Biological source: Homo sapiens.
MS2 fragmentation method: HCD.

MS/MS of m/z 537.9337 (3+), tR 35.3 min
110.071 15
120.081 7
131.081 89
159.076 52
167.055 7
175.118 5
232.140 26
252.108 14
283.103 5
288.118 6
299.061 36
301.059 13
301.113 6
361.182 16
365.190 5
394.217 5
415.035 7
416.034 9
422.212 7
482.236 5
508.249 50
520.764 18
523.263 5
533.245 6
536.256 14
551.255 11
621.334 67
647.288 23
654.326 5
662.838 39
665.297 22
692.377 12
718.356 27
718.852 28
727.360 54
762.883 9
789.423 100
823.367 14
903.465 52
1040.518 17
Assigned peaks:
175.118: y1 +R
232.140: y2 +G
361.182: y3 +E
508.249: y4 +F
621.334: y5 +L
692.377: y6 +A
789.423: y7 +P
903.465: y8 +N
1040.518: y9 +H
520.764: y9²⁺
662.838: y12²⁺ +GNL
727.360: y13²⁺ +E
762.883: y14²⁺ +A
159.076: b2 +SA
288.118: b3 +E
823.367: b8
654.326: y12-NH3²⁺
718.356: y13-H2O²⁺
718.852: y13-NH3²⁺
131.081: a2
252.108: internal HN
283.103: internal EGN-H2O
301.113: internal EGN
365.190: internal NLH
422.212: internal GNLH
110.071: imm H
120.081: imm F
Possible identities:
1) SAEGNLHNPALFEGR (confident, 99%)
Modifications: none | Elemental formula: C69H106N22O23 | From protein: tRNA-dihydrouridine(16/17) synthase [NAD(P)(+)]-like (DUS1L, Q6P1R4) | Protein's organism: Homo sapiens | Residues whose order the peaks leave open: G4-L6